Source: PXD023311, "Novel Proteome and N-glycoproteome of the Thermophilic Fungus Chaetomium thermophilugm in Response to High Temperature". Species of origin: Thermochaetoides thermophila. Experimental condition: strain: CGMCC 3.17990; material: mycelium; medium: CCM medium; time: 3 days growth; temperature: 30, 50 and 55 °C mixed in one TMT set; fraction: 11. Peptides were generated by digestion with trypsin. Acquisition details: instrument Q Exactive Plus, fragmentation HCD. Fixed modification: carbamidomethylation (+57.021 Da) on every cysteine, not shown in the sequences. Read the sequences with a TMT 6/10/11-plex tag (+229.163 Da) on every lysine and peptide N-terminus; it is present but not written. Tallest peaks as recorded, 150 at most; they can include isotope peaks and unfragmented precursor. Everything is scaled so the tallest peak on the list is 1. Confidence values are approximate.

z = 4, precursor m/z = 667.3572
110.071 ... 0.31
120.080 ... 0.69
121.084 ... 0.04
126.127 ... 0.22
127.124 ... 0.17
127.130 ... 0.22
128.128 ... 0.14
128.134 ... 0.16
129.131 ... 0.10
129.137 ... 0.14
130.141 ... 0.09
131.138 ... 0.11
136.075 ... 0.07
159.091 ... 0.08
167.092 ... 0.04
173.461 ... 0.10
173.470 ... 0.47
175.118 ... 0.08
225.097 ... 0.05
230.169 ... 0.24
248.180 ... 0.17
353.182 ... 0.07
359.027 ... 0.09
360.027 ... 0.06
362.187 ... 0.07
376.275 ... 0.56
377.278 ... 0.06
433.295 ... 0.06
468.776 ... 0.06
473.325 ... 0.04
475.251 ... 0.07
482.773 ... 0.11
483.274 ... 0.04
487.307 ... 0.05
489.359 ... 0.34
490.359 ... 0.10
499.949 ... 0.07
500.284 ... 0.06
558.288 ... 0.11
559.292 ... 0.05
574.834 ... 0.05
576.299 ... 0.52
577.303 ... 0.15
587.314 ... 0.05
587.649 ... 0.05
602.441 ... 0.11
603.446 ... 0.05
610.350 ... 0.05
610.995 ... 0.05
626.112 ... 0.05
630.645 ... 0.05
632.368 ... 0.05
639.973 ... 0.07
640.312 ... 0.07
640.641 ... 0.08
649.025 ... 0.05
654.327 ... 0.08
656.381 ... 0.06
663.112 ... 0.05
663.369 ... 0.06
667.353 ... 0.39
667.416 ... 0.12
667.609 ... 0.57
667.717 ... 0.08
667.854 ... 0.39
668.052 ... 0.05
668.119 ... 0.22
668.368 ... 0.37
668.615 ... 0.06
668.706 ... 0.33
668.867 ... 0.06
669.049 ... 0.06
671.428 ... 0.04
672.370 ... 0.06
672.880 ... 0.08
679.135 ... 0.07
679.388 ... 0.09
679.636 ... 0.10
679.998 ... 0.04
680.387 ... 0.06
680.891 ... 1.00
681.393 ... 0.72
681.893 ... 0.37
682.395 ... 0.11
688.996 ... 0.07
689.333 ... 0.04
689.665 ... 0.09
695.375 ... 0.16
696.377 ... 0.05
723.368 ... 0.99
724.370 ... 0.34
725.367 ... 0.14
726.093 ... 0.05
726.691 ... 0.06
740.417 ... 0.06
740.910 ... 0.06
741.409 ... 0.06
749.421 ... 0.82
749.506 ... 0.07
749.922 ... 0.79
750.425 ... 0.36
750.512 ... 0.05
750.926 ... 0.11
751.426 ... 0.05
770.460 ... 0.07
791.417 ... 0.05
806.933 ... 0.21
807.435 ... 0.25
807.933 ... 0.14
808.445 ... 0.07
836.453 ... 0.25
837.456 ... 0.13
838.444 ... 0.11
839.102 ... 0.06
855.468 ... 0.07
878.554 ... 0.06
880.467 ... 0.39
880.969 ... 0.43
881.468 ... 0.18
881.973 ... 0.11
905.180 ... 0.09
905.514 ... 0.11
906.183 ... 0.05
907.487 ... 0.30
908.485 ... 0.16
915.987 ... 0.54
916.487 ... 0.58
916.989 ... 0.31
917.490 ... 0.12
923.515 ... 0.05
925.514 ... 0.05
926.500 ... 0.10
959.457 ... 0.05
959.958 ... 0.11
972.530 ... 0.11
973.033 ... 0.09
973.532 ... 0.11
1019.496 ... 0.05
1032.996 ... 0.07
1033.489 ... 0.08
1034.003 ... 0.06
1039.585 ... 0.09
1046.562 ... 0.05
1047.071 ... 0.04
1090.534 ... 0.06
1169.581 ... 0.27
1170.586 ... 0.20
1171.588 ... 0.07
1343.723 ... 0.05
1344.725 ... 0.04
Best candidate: GMGTFIAFDHPNRDEFLIK
How sure: secure
Modifications: only the fixed ones
Molecular formula: C117[13C]8H190N28[15N]2O32S
Protein match: 4-aminobutyrate aminotransferase (CTHT_0025770, G0S677)
Protein positions: 445-463
Fragment matches: 110.071 imm. H, 120.080 imm. F, 121.084 imm. F M+1, 126.127 reporter, 127.124 reporter, 127.130 reporter, 128.128 reporter, 128.134 reporter, 129.131 reporter, 129.137 reporter, 130.141 reporter, 131.138 reporter, 230.169 intact tag, 376.275 y1, 377.278 y1 M+1, 475.251 b3, 489.359 y2, 490.359 y2 M+1, 499.949 y10³⁺, 500.284 y10³⁺ M+1, 558.288 b4-H2O, 559.292 b4-H2O M+1, 576.299 b4, 577.303 b4 M+1, 587.314 y12³⁺, 587.649 y12³⁺ M+1, 602.441 y3, 603.446 y3 M+1, 610.995 y13³⁺, 632.368 y8²⁺, 639.973 b15³⁺, 640.312 b15³⁺ M+1, 640.641 b15³⁺ M+2, 667.353 precursor⁴⁺, 667.609 precursor⁴⁺ M+1, 667.854 precursor⁴⁺ M+2, 680.891 y9²⁺, 681.393 y9²⁺ M+1, 681.893 y9²⁺ M+2, 682.395 y9²⁺ M+3, 688.996 b16³⁺, 689.333 b16³⁺ M+1, 689.665 b16³⁺ M+2, 695.375 a5, 696.377 a5 M+1, 723.368 b5, 724.370 b5 M+1, 726.691 b17³⁺, 740.417 y10-H2O²⁺, 740.910 y10-NH3²⁺, 741.409 y10-NH3²⁺ M+1, 749.421 y10²⁺, 749.506 y4, 749.922 y10²⁺ M+1, 750.425 y10²⁺ M+2, 750.512 y4 M+1, 750.926 y10²⁺ M+3, 806.933 y11²⁺, 807.435 y11²⁺ M+1, 807.933 y11²⁺ M+2, 836.453 b6, 837.456 b6 M+1, 878.554 y5, 880.467 y12²⁺, 880.969 y12²⁺ M+1, 881.468 y12²⁺ M+2, 881.973 y12²⁺ M+3, 907.487 b7, 908.485 b7 M+1, 915.987 y13²⁺, 916.487 y13²⁺ M+1, 916.989 y13²⁺ M+2, 917.490 y13²⁺ M+3, 959.457 b15²⁺, 972.530 y14²⁺, 973.033 y14²⁺ M+1, 973.532 y14²⁺ M+2, 1032.996 b16²⁺, 1033.489 b16²⁺ M+1, 1169.581 b9, 1170.586 b9 M+1, 1171.588 b9 M+2